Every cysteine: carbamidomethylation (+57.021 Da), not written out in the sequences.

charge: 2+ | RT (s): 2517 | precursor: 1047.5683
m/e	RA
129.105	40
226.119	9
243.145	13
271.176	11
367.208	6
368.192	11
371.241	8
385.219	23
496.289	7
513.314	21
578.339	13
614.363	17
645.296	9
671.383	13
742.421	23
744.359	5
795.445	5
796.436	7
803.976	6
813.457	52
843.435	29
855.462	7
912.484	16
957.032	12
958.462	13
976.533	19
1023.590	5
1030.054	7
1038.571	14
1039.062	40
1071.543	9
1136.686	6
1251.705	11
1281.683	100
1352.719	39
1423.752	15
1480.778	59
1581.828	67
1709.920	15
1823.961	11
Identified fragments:
645.296 y5
744.359 y6 +V
843.435 y7 +V
958.462 y8 +D
1071.543 y9 +I
1281.683 y11 +PI
1352.719 y12 +A
1423.752 y13 +A
1480.778 y14 +G
1581.828 y15 +T
1709.920 y16 +K
855.462 y16²⁺
1823.961 y17 +N
912.484 y17²⁺
976.533 y18²⁺ +K
271.176 b3 +AAK
385.219 b4 +N
513.314 b5 +K
614.363 b6 +T
671.383 b7 +G
742.421 b8 +A
813.457 b9 +A
1023.590 b11 +PI
1136.686 b12 +I
1251.705 b13 +D
957.032 b19²⁺
367.208 b4-H2O
368.192 b4-NH3
496.289 b5-NH3
795.445 b9-H2O
796.436 b9-NH3
1038.571 precursor-H2O²⁺
1039.062 precursor-NH3²⁺
243.145 internal KN
371.241 internal KNK
Match: AAKNKTGAAPIIDVVRSGYY
Conf.: 99%
Mods: none
Elemental formula: C94H152N26O28
Monoisotopic mass: 2093.1269 Da
Bond coverage: 14 of 19
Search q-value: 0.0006
From protein: Large ribosomal subunit protein uL15 (RPL27A, P46776)
Residues: 90-109
Taxon: Homo sapiens
Specificity: one end was not made by the enzyme
Order taken from the database: P10-I11, R16-Y19

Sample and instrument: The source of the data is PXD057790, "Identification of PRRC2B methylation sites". The sample is from Homo sapiens. Experimental condition: strain: HEK 293T; extract: chymotrypsin digest. Peptides were produced with chymotrypsin as the protease. Precursors were fragmented using HCD; instrument: Q Exactive.